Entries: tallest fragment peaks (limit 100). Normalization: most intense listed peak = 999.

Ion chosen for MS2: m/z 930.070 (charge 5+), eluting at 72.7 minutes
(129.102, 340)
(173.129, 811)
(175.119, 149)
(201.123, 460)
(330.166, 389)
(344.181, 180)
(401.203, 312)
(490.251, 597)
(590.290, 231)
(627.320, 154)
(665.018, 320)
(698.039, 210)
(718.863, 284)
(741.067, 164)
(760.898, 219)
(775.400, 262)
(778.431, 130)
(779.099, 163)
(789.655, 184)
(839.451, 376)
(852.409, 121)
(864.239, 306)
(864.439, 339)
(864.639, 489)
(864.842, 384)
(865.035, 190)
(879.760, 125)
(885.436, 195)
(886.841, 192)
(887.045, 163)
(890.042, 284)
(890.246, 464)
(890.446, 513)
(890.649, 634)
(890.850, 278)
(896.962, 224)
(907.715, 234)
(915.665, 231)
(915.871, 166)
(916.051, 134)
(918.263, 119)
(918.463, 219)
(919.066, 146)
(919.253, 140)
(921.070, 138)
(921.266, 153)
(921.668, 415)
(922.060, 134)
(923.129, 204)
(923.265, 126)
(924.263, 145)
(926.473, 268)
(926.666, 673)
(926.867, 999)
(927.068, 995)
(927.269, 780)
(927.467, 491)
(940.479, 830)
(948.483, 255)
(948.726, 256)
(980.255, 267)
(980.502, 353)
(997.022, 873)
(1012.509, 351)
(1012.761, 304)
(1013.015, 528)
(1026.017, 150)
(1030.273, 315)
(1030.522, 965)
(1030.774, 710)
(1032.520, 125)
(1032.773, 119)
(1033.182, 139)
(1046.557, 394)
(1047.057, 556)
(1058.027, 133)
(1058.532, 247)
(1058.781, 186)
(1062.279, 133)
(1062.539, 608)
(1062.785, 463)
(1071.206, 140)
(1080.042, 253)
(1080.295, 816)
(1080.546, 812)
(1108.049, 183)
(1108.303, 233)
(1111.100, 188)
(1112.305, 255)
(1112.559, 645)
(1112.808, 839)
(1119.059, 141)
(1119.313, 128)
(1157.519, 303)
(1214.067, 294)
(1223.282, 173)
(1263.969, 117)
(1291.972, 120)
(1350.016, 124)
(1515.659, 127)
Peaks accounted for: [(926.867, "precursor-17^5+ iso1"), (927.068, "precursor-17^5+ iso2"), (997.022, "y17^2+"), (940.479, "y16^2+"), (173.129, "a2"), (927.269, "precursor-17^5+ iso3"), (926.666, "precursor-17^5+"), (890.649, "y37^5+ iso3"), (490.251, "y8^2+"), (1047.057, "y18^2+ iso1"), (890.446, "y37^5+ iso2"), (864.639, "y36^5+ iso2"), (890.246, "y37^5+ iso1"), (201.123, "b2"), (1046.557, "y18^2+"), (330.166, "b3"), (864.842, "y36^5+ iso3"), (839.451, "y14^2+"), (864.439, "y36^5+ iso1"), (665.018, "y17^3+"), (401.203, "b4"), (864.239, "y36^5+"), (1157.519, "b19^2+"), (1214.067, "b20^2+"), (718.863, "y12^2+"), (890.042, "y37^5+"), (926.473, "precursor-18^5+"), (775.400, "y13^2+"), (590.290, "y10^2+"), (896.962, "y15^2+"), (698.039, "y18^3+"), (923.129, "b23^3+"), (885.436, "b22^3+"), (1223.282, "b31^3+"), (627.320, "y16^3+"), (175.119, "y1"), (1033.182, "b26^3+"), (778.431, "y20^3+"), (852.409, "b21^3+"), (1263.969, "y31^3+")]
Peptide call: SLEAQAEKYSQKEDRYEEEIKVLSDKLKEAETRAEFAER
P(correct): 90%
Modifications: none; Molecular formula: C200H321N55O72; Calculated mass: 4645.3148 Da; Share of listed intensity explained: 49%; Bonds covered: 16 of 38; Source protein: Tropomyosin alpha-1 chain (TPM1, P09493); Taxon: Homo sapiens

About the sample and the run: The biological source of the sample is Homo sapiens. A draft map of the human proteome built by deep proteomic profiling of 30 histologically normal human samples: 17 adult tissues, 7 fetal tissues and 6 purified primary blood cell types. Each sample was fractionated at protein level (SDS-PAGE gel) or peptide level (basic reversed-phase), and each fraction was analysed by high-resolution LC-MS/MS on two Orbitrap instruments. The proteins underwent trypsin digestion. Note that fragmentation was by HCD.